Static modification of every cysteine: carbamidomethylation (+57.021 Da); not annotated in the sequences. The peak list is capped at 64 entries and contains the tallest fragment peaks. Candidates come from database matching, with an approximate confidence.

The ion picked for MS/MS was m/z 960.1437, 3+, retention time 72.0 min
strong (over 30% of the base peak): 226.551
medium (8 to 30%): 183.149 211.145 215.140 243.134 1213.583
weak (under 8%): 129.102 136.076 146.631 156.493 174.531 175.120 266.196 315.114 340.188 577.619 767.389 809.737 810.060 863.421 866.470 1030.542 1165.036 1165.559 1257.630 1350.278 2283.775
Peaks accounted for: 866.470 (y8); 1257.630 (y11); 1165.036 (y21^2); 1213.583 (y22^2); 243.134 (b2); 340.188 (b3); 767.389 (b7); 129.102 (y1-18); 215.140 (a2); 315.114 (internal-PGC); 136.076 (imm Y)
Peptide: LEPLPGCVTEDNPAKYEVVTAGEYVK 90%
Modified residues: only the fixed ones; Monoisotopic mass: 2877.4106 Da; Matched intensity: 31%; Cleavages seen: 7 of 25; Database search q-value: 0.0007; Source protein: Fe2OG dioxygenase domain-containing protein (FOMPIDRAFT_1170056, S8DS29); Protein positions: 299-324

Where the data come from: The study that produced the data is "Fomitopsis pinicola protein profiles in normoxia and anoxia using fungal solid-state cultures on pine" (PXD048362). The biological material was derived from Fomitopsis pinicola. Protease: trypsin. The mass spectrometer used for acquisition was Orbitrap Exploris 480.